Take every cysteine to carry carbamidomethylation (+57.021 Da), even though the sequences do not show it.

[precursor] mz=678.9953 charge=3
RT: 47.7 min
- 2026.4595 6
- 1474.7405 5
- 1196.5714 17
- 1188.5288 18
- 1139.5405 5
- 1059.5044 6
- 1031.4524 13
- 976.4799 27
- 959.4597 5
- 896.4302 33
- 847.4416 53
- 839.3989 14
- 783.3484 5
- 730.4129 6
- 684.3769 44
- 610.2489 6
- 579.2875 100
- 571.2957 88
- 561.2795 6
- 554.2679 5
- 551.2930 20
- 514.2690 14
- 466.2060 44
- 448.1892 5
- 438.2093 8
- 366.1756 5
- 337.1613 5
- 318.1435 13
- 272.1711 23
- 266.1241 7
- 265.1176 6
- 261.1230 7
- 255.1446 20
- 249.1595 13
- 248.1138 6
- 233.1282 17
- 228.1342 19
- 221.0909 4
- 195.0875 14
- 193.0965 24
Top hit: HGAAELPYGYEYLGNQPR [99%]
Formula: C92H131N25O28; Calculated monoisotopic mass: 2033.9595 Da; Precursor error: +2.2 ppm; Share of listed intensity explained: 89%; Bond coverage: 13 of 17; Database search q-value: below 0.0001; Protein match: Dynein heavy chain (LMXM_14_1060, E9APV2); Protein positions: 1236-1253; Protein's organism: Leishmania mexicana; Order not shown by the fragments: H1-G2, P7-Y8, N15-Q16, P17-R18
Peak assignments: 579.2875 [b_6], 571.2957 [y_5], 847.4416 [y_7], 684.3769 [y_6], 466.2060 [b_5], 896.4302 [b_9], 976.4799 [y_8], 193.0965 [internal-YG-CO], 272.1711 [y_2], 551.2930 [a_6], 255.1446 [y_2-NH3], 1188.5288 [b_11], 1196.5714 [y_10], 233.1282 [internal-PY-CO], 195.0875 [b_2], 839.3989 [b_8], 514.2690 [y_4], 318.1435 [internal-PYG], 438.2093 [a_5], 266.1241 [b_3], 261.1230 [internal-PY], 561.2795 [b_6-H2O], 1059.5044 [b_10], 248.1138 [b_3-H2O], 610.2489 [internal-PYGYE], 554.2679 [y_5-NH3], 448.1892 [b_5-H2O], 1139.5405 [y_9], 337.1613 [b_4], 959.4597 [y_8-NH3], 221.0909 [internal-YG]

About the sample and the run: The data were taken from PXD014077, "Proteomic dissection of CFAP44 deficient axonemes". Sample origin: Leishmania mexicana MHOM/GT/2001/U1103. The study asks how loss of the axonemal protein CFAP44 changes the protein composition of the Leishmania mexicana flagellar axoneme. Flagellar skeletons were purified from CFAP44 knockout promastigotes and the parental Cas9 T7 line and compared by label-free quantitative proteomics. The sample: strain: MHOM/GT/2001/U1103 Cas9 T7; material: flagellar skeletons (axonemes) of promastigotes; genotype: parental (Cas9 T7); extract: detergent- and salt-insoluble flagellar skeleton fraction. The proteins underwent trypsin digestion. Fragment spectra were generated by HCD and measured on Q Exactive.